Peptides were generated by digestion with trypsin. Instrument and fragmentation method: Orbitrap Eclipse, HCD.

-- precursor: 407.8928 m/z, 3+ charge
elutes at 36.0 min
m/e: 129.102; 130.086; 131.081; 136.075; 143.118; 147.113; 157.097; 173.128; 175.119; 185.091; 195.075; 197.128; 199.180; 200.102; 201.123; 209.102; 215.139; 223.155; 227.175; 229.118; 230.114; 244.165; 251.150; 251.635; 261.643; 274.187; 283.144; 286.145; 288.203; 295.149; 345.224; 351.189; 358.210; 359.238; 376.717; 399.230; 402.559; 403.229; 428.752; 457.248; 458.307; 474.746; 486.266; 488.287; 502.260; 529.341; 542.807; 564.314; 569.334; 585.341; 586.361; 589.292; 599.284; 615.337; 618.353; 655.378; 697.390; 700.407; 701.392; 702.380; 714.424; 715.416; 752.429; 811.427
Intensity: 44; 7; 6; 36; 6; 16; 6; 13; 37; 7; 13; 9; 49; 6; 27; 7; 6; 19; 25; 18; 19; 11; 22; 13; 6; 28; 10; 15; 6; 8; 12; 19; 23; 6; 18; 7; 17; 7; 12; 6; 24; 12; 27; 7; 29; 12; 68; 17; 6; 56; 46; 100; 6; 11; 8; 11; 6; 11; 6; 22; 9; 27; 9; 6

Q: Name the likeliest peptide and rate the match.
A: HLDRPSIEVR [0.99]

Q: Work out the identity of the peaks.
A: 175.119: y1 | 223.155: a2 | 251.150: b2 | 261.643: b4++ | 274.187: y2 | 403.229: y3 | 428.752: y7++ | 474.746: b8++ | 486.266: y8++ | 542.807: y9++
Further peaks fit a co-eluting peptide: VGQAVALR [z=2] - 157.097: b2 | 288.203: y2 | 359.238: y3 | 458.307: y4 | 529.341: y5 | 714.424: y7